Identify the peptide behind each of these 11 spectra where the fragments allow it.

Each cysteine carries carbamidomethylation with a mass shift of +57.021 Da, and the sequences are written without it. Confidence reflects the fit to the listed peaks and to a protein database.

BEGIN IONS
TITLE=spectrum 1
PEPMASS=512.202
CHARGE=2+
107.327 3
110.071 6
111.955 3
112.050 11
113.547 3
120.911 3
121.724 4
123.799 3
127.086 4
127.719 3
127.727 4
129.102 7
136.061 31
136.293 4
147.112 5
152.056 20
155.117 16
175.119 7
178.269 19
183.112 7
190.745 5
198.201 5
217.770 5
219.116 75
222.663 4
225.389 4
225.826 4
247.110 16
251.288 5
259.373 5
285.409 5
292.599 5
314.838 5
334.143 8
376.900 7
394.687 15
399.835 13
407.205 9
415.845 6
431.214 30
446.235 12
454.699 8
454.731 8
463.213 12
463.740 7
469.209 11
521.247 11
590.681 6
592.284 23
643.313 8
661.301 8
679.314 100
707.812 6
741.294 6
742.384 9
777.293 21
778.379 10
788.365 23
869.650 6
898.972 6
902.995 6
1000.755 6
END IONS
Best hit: M[Oxidation]VSANYS[Phospho]R (prob. 0.99)
Elemental formula: C38H63N12O17PS
Monoisotopic mass: 1022.3892 Da
Bond coverage: 3 of 7
Measured neutral mass: 1022.389 Da
Fragment matches:
679.31,y6-H3PO4
219.12,a2
592.28,y5-H3PO4
777.29,y6
247.11,b2
463.21,p-H3PO4^2
521.25,y4-H3PO4
778.38,y7-H3PO4
407.21,y3-H3PO4
334.14,b3
183.11,b2-CH4SO
175.12,y1

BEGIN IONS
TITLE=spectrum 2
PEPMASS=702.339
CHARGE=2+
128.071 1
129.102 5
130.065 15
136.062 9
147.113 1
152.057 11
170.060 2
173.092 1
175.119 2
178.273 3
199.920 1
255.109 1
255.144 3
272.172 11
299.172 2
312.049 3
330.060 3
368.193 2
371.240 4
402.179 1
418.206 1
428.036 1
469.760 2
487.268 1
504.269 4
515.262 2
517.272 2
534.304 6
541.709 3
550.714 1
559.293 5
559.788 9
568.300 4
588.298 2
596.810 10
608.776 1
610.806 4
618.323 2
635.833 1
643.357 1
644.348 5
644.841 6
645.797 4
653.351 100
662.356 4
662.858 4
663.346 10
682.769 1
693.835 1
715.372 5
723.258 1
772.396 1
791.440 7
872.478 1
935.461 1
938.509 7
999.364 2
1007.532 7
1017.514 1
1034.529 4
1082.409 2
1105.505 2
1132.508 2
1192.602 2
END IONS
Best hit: LGQS[Phospho]FKEYVPR (prob. 0.99)
Elemental formula: C61H95N16O20P
Monoisotopic mass: 1402.6646 Da
Bond coverage: 9 of 10
Measured neutral mass: 1402.663 Da
Fragment matches:
653.35,p-H3PO4^2
272.17,y2
596.81,y10-H3PO4^2
663.35,y5
938.51,y7
791.44,y6
1007.53,y8-H3PO4
534.30,y4
568.30,y9-H3PO4^2
504.27,y8-H3PO4^2
645.80,y10^2
371.24,y3
1034.53,b9-H3PO4
255.14,y2-NH3
175.12,y1
299.17,b3
469.76,y7^2
1132.51,b9
368.19,b4-H3PO4
517.27,y4-NH3
1105.51,y8
515.26,b5-H3PO4
1192.60,y10-H3PO4
935.46,b8-H3PO4
643.36,b6-H3PO4
772.40,b7-H3PO4
608.78,y9-NH3^2

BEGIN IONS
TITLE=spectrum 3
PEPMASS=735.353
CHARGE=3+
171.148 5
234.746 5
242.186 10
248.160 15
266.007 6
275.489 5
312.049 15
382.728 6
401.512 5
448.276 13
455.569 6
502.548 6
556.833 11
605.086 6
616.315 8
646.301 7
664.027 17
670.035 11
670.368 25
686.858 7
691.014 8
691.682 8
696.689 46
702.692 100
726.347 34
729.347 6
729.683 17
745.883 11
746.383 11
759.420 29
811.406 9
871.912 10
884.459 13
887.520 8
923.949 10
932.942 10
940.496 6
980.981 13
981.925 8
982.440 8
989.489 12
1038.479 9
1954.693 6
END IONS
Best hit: KLSSS[Phospho]MPNS[Phospho]PKKPVDSLTK (prob. 0.40); or KLSS[Phospho]SMPNS[Phospho]PKKPVDSLTK (prob. 0.35); or KLS[Phospho]SSMPNS[Phospho]PKKPVDSLTK (prob. 0.25)
Measured neutral mass: 2203.037 Da
Fragment matches (best match):
702.69,p-H3PO4^3
759.42,y7
729.68,p-NH3^3
248.16,y2
448.28,y4
989.49,y18-H3PO4^2
556.83,y10^2
746.38,y13^2 M+1
745.88,y13^2
242.19,b2
932.94,y17-H3PO4^2
1038.48,y18^2
811.41,y14^2
887.52,y8
981.93,y17^2
616.32,b6-H3PO4
982.44,y17^2 M+1
729.35,p-H2O^3

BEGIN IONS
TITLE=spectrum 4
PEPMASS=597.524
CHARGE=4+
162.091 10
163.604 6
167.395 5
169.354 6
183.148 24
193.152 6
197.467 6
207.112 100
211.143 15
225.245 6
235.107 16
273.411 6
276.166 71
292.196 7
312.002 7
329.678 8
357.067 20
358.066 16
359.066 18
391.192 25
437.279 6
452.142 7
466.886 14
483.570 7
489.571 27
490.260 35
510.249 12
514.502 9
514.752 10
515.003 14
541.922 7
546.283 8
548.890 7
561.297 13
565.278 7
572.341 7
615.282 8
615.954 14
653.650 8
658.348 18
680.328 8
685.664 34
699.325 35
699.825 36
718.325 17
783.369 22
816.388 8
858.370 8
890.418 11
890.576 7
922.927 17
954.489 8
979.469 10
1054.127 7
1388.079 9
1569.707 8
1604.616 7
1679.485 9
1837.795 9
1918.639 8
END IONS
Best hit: SFPLTQEEEHHGAVS[Phospho]PAVDTR (prob. 0.98)
Elemental formula: C99H152N29O38P
Monoisotopic mass: 2386.0591 Da
Bond coverage: 6 of 20
Measured neutral mass: 2386.067 Da
Fragment matches:
207.11,a2
276.17,y2
490.26,y4
391.19,y3
658.35,y6
922.93,y17-H3PO4^2
718.33,y19^3
235.11,b2
561.30,y5
979.47,y18-H3PO4^2
329.68,y6^2
954.49,y10-H3PO4

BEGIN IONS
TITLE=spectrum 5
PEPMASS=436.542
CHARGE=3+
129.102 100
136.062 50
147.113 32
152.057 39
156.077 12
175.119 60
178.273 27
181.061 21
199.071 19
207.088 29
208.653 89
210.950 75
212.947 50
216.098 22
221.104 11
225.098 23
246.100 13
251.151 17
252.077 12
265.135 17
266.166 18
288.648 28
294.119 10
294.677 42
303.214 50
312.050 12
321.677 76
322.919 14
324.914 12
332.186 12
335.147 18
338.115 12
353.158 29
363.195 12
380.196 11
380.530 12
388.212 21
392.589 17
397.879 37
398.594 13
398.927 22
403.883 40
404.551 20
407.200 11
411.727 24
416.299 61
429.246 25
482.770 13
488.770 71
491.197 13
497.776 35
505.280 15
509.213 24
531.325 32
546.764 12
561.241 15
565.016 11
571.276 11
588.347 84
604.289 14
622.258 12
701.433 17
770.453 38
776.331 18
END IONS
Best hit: SQHSS[Phospho]IGDLKR (prob. 0.65); or SQHS[Phospho]SIGDLKR (prob. 0.30)
Measured neutral mass: 1306.604 Da
Fragment matches (best match):
208.65,y3^2
588.35,y5
416.30,y3
175.12,y1
303.21,y2
294.68,y5^2
403.88,p-H3PO4^3
770.45,y7-H3PO4
497.78,y9-H3PO4^2
531.33,y4
353.16,b3
429.25,y8-H3PO4^2
509.21,b5-H3PO4
216.10,b2
199.07,b2-NH3
266.17,y4^2
335.15,b3-H2O
701.43,y6
546.76,y9^2
338.12,internal-S[Phospho]IG

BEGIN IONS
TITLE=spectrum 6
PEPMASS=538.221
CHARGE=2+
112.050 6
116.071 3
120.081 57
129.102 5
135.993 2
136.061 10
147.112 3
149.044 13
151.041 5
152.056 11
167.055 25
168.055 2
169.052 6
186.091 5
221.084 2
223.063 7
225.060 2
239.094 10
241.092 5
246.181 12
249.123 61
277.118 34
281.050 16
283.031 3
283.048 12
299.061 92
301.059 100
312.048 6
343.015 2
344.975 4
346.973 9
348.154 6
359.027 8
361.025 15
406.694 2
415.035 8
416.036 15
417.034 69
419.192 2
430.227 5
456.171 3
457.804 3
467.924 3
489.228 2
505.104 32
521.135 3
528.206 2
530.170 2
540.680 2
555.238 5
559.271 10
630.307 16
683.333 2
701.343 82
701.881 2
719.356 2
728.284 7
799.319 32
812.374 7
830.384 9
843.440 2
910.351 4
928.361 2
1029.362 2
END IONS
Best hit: FEAAES[Phospho]DVK (prob. 0.99)
Elemental formula: C43H67N10O20P
Monoisotopic mass: 1074.4271 Da
Bond coverage: 7 of 8
Measured neutral mass: 1074.427 Da
Fragment matches:
701.34,y7-H3PO4
249.12,a2
120.08,imm(F)
277.12,b2
799.32,y7
630.31,y6-H3PO4
246.18,y2
559.27,y5-H3PO4
830.38,y8-H3PO4
728.28,y6
348.15,b3
129.10,y1-H2O
430.23,y4-H3PO4
910.35,y8-H2O
147.11,y1
456.17,y8-NH3^2
928.36,y8
528.21,y4
489.23,p-H3PO4^2
419.19,b4

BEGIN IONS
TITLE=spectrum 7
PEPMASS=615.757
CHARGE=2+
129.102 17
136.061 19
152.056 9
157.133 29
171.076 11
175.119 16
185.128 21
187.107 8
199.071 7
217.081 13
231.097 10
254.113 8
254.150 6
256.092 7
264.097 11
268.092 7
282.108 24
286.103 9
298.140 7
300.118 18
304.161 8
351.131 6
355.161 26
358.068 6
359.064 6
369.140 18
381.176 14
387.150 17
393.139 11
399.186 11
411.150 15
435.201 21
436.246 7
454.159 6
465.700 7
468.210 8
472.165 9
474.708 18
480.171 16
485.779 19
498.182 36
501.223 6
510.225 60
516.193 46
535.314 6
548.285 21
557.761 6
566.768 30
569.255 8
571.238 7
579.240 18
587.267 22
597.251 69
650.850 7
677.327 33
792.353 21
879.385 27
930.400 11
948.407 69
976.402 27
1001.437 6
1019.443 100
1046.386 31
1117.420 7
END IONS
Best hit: IAS[Phospho]SDELMER (prob. 0.95)
Elemental formula: C46H80N13O22PS
Monoisotopic mass: 1229.4999 Da
Bond coverage: 9 of 9
Measured neutral mass: 1229.499 Da
Fragment matches:
1019.44,y9-H3PO4
948.41,y8-H3PO4
510.23,y9-H3PO4^2
677.33,y5
1046.39,y8
566.77,p-H3PO4^2
157.13,a2
879.39,y7
548.29,y4
435.20,y3
185.13,b2
792.35,y6
474.71,y8-H3PO4^2
175.12,y1
304.16,y2
1117.42,y9
254.15,b3-H3PO4

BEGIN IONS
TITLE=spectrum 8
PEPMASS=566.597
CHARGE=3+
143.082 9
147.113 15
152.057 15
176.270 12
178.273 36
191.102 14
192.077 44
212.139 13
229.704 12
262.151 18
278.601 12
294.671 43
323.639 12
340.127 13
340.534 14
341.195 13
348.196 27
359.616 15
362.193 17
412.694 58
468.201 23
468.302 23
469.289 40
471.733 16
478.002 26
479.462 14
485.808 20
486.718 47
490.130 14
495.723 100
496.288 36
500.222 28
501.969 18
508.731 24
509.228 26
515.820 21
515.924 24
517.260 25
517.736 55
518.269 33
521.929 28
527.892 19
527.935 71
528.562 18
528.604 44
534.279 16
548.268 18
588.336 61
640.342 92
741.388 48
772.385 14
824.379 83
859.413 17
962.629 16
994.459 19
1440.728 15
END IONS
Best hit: RPIESGTSS[Phospho]DPDTKK (prob. 0.70); or RPIESGTS[Phospho]SDPDTKK (prob. 0.25)
Measured neutral mass: 1696.769 Da
Fragment matches (best match):
640.34,b6
588.34,y5
741.39,b7
294.67,y5^2
496.29,b4
362.19,b7-H2O^2
859.41,y8-H3PO4
147.11,y1
772.39,y7-H3PO4

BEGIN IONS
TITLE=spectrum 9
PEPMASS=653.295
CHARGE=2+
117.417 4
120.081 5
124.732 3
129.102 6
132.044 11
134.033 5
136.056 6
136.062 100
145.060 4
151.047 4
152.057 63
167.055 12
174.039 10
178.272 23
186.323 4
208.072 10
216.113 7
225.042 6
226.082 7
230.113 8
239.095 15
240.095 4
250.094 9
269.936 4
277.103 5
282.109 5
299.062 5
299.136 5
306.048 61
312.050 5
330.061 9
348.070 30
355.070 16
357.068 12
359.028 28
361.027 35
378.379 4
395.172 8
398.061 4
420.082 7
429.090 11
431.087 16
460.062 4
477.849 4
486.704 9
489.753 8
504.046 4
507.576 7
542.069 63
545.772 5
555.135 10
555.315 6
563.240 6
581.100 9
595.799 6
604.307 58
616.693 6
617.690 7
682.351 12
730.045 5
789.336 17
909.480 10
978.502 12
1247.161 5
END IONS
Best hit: unknown
Measured neutral mass: 1304.575 Da

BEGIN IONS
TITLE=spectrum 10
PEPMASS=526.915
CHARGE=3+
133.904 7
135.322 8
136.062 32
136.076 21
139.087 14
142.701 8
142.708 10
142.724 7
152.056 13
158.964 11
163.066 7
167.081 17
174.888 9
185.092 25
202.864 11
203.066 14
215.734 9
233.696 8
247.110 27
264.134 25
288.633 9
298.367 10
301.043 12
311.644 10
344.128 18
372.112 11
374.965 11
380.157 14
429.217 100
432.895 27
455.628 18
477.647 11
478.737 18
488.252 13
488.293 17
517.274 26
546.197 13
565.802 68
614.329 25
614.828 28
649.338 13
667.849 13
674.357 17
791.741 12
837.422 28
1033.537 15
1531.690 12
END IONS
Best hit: S[Phospho]PSPPPVYDAQGKR (prob. 0.65); or SPS[Phospho]PPPVYDAQGKR (prob. 0.35)
Measured neutral mass: 1577.723 Da
Fragment matches (best match):
565.80,y10^2
614.83,y11^2 M+1
837.42,y7
517.27,y9^2
614.33,y11^2
136.08,imm(Y)
488.29,y4
167.08,b2-H3PO4
674.36,y6
1033.54,y9
546.20,b5
649.34,y12-NH3^2

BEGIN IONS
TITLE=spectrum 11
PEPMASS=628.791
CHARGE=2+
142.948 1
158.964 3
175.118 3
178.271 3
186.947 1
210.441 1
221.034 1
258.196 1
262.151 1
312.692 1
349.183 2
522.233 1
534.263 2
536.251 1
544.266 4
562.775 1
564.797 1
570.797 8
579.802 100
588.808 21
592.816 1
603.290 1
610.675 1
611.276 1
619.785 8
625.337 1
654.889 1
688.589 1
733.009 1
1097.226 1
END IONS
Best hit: VNSVRS[Phospho]NASSR (prob. 0.85); or VNS[Phospho]VRSNASSR (prob. 0.10)
Elemental formula: C45H82N19O21P
Monoisotopic mass: 1255.5670 Da
Bond coverage: 5 of 10
Measured neutral mass: 1255.567 Da
Fragment matches (best match):
579.80,p-H3PO4^2
619.79,p-H2O^2
175.12,y1
349.18,y3
534.26,y5
625.34,b6-H3PO4
603.29,y6-H3PO4
262.15,y2
522.23,y9^2

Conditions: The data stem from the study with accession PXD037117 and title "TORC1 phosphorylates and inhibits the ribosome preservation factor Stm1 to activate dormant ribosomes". Organisms in this study: Saccharomyces cerevisiae and Homo sapiens. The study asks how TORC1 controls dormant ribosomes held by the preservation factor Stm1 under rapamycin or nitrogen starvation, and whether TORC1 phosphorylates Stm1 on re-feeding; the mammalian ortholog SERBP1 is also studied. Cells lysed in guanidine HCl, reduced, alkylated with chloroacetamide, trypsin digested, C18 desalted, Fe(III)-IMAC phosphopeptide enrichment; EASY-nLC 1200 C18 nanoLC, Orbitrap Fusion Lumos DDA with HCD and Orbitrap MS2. The experiment used Orbitrap Fusion Lumos as its mass spectrometer.